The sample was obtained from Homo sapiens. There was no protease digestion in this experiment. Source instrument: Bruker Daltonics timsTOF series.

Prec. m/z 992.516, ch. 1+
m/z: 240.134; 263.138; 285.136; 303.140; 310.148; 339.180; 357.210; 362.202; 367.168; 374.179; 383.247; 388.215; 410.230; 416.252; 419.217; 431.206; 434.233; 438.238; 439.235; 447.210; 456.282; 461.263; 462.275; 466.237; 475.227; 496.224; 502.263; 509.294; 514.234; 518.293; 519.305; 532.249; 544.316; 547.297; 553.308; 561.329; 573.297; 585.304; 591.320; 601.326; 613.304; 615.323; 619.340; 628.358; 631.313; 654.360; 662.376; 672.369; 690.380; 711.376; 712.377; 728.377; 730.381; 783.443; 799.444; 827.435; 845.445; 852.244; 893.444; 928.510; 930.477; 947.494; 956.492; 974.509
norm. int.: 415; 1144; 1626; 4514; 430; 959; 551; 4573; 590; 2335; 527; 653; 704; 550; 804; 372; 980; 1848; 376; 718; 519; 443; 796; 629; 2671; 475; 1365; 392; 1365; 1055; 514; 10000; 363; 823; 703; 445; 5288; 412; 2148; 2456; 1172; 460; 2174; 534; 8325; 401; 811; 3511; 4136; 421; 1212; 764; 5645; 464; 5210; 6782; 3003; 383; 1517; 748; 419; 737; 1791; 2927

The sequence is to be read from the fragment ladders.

The precursor is at m/z 992.516, its charge is 1+, and its neutral mass is 991.509 Da.

The y ladder begins at 19.018 (water plus a proton) and is read from the C-terminus:
y2 303.140: +284.122 = a gap (could be F + H, in either order)
y3 374.179: +71.039 = A
y4 475.227: +101.048 = T
y5 532.249: +57.022 = G
y6 631.313: +99.064 = V
y7 730.381: +99.068 = V
y8 893.444: +163.063 = Y
From the last y ion up to MH+: 99.07 = V

b series | from N-terminus | start H+ (1.007):
b2 263.138: +262.131 = a gap (could be V + Y, in either order)
b3 362.202: +99.064 = V
b(n) 518.293: +156.091 = a gap (could be R, or G + V, in either order)
b(n) 619.340: +101.047 = T
b(n) 690.380: +71.040 = A
b(n) 827.435: +137.055 = H
From the end of the b ladder to the whole peptide (MH+, less water): 147.07 = F

Peptide matched to the spectrum: VYVVGTAHF, computed mass 991.513 Da.

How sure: firm
Identified fragments: 263.138 = b2 | 285.136 = y2-H2O | 303.140 = y2 | 310.148 = TAH internal | 357.210 = VVGT internal | 362.202 = b3 | 367.168 = GTAH internal | 374.179 = y3 | 475.227 = y4 | 514.234 = y5-H2O | 518.293 = b5 | 519.305 = b5 M+1 | 532.249 = y5 | 601.326 = b6-H2O | 613.304 = y6-H2O | 619.340 = b6 | 631.313 = y6 | 662.376 = a7 | 672.369 = b7-H2O | 690.380 = b7 | 712.377 = y7-H2O | 730.381 = y7 | 799.444 = a8 | 827.435 = b8 | 893.444 = y8 | 974.509 = parent-H2O